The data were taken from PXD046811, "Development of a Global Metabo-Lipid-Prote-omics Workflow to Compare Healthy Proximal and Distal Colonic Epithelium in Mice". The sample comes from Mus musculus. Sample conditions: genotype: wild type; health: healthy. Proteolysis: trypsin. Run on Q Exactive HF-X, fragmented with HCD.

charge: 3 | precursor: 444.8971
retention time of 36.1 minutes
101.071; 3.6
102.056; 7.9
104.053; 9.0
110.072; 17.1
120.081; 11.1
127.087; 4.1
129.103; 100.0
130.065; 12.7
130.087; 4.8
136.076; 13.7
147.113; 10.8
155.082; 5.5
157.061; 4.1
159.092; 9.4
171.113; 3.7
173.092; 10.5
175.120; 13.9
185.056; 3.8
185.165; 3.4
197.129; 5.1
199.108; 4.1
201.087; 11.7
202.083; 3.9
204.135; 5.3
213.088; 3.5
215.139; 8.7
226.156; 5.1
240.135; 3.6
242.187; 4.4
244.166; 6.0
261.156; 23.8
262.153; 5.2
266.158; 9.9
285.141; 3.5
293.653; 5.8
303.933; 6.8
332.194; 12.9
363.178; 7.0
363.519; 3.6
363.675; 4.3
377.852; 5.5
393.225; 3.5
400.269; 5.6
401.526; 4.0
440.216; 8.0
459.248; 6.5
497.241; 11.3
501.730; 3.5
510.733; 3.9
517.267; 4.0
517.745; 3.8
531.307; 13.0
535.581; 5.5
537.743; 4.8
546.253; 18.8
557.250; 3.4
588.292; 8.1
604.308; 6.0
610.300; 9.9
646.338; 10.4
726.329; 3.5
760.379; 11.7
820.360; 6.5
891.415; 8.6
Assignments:
- 147.11: y1+
- 244.17: y2+
- 400.27: y3+
- 531.31: y4+
- 266.16: y4++
- 646.34: y5+
- 760.38: y6+
- 891.42: y7+
- 510.73: y8++
- 546.25: y9++
- 610.30: y10++
- 242.19: b2+
- 129.10: y1-H2O+
- 130.09: y1-NH3+
- 226.16: y2-H2O+
- 501.73: y8-H2O++
- 537.74: y9-NH3++
- 102.06: Imm-E
- 104.05: Imm-M
Proposed sequence: LKAEMNDMRPK
Reliability: 0.99
Alternatives: none
Mods: none; Formula: C55H97N17O17S2; Calculated monoisotopic mass: 1331.6690 Da; Organism: Mus musculus; Measured neutral mass: 1331.669 Da